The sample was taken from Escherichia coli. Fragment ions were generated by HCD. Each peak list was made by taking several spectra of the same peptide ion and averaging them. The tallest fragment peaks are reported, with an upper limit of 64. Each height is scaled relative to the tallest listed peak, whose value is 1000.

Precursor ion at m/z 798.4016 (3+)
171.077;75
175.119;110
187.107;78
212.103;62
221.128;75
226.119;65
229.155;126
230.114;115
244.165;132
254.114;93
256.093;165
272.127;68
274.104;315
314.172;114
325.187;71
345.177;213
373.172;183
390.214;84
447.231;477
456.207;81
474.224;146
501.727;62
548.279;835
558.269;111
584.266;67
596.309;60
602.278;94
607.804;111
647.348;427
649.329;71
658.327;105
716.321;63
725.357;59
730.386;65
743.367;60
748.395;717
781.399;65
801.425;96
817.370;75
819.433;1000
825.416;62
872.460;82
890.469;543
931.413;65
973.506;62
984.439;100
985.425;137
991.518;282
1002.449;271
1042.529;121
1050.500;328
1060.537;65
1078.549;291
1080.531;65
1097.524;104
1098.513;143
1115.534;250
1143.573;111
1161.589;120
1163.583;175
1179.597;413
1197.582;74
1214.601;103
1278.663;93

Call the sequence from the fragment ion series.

A precursor at m/z 798.4016 with charge 3+ means a neutral mass of 2392.183 Da.

y ions: C-terminus first, starting mass water plus a proton (19.018):
y1 175.119: +156.101 = R
y3 390.214: +215.095 = possibly N + T, or Q + S
y4 447.231: +57.017 = G
y5 548.279: +101.048 = T
y6 647.348: +99.069 = V
y7 748.395: +101.047 = T
y8 819.433: +71.038 = A
y9 890.469: +71.036 = A
y10 991.518: +101.049 = T
y11 1078.549: +87.031 = S
y12 1179.597: +101.048 = T
y13 1278.663: +99.066 = V
Interval from the last y ion to the full peptide (MH+): 1114.53 = residues left unassigned

b-ion ladder, read starting at the N-terminus, from a single proton (1.007):
b? 274.104: +273.097 = possibly S + W
b? 373.172: +99.068 = V
b? 474.224: +101.052 = T
b? 602.278: +128.054 = Q
b? 716.321: +114.043 = N
b? 817.370: +101.049 = T
b? 931.413: +114.043 = tentatively N, or G + G
b? 1002.449: +71.036 = A
b? 1115.534: +113.085 = L/I
b? 1214.601: +99.067 = V

Sequence with mass gaps: <273.097>VTQNT<114.043>ALVTSTAATVTG<215.095>R. Mass does not tell L from I, so L stands for either.

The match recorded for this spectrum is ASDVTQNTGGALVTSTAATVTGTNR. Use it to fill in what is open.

273.097 Da is ASD, whose residues add up to 273.096.
114.043 Da is GG, whose residues add up to 114.043.
215.095 Da is TN, whose residues add up to 215.091.
Peptide mass: 2392.183 Da (calculated).

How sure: high, 99%
Peak annotations: y1 at 175.119; int TQ-H2O at 212.103; int TQ at 230.114; b3-H2O at 256.093; b3 at 274.104; a4 at 345.177; b4 at 373.172; y3 at 390.214; y4 at 447.231; b5-H2O at 456.207; b5 at 474.224; y5 at 548.279; b6-H2O at 584.266; b6 at 602.278; y6 at 647.348; b7 at 716.321; y7-H2O at 730.386; y7 at 748.395; y8-H2O at 801.425; b8 at 817.370; y8 at 819.433; y9-H2O at 872.460; y9 at 890.469; b10 at 931.413; y10-H2O at 973.506; b11-H2O at 984.439; b11-NH3 at 985.425; y10 at 991.518; b11 at 1002.449; y11 at 1078.549; b12-H2O at 1097.524; b12-NH3 at 1098.513; b12 at 1115.534; y24²⁺ at 1161.589; y12 at 1179.597; b13-NH3 at 1197.582; b13 at 1214.601; y13 at 1278.663